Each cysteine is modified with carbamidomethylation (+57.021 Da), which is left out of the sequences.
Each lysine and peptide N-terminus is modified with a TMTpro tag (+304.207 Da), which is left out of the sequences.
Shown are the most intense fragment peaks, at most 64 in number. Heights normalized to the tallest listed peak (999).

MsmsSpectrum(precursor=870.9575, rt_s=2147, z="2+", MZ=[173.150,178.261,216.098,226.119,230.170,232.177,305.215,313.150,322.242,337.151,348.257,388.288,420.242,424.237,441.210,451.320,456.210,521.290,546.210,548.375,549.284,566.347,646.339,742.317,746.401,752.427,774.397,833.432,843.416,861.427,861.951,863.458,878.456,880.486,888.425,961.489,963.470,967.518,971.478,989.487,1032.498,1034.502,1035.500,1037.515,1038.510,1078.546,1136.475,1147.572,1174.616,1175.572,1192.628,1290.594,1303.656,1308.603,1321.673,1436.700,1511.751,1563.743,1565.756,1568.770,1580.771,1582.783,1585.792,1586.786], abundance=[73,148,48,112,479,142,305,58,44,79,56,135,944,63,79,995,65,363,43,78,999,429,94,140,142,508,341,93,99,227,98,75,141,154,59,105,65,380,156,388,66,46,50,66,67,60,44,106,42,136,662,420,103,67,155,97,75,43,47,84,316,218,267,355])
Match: DEPQSQWDK
Match probability: 99%
Calculated mass: 1739.8976 Da; Matched intensity: 72%; Backbone bonds with an ion: 8 of 8; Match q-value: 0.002; Protein match: Apolipoprotein A-I (Apoa1, Q00623); Species: Mus musculus; Specificity: one end was not made by the enzyme; Residues whose order the peaks leave open: none
Peak annotations: b(2) 549.28, y(1) 451.32, b(1) 420.24, y(7) 1192.63, y(3) 752.43, y(2) 566.35, b(8) 1290.59, b(6) 989.49, y(5) 967.52, a(2) 521.29, b(4) 774.40, intact tag 305.22, b(5) 861.43, b(6)-18 971.48, y(8) 1321.67, y(4) 880.49, a(4) 746.40, internal-PQSQWD 742.32, b(7) 1175.57, internal-PQ 226.12, a(7) 1147.57, a(6) 961.49, y(8)-18 1303.66, b(5)-18 843.42, precursor-18(2+) 861.95, b(3) 646.34, a(5) 833.43, internal-PQSQ 441.21, y(4)-17 863.46, y(6)-17 1078.55, internal-PQS 313.15, internal-QS 216.10, y(7)-18 1174.62

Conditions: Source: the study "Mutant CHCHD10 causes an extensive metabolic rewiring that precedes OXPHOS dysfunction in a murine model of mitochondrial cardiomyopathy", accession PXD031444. The sample was obtained from Mus musculus. The sample: material: heart. Cleavage enzyme: trypsin. Run on Orbitrap Fusion Lumos, fragmented with HCD.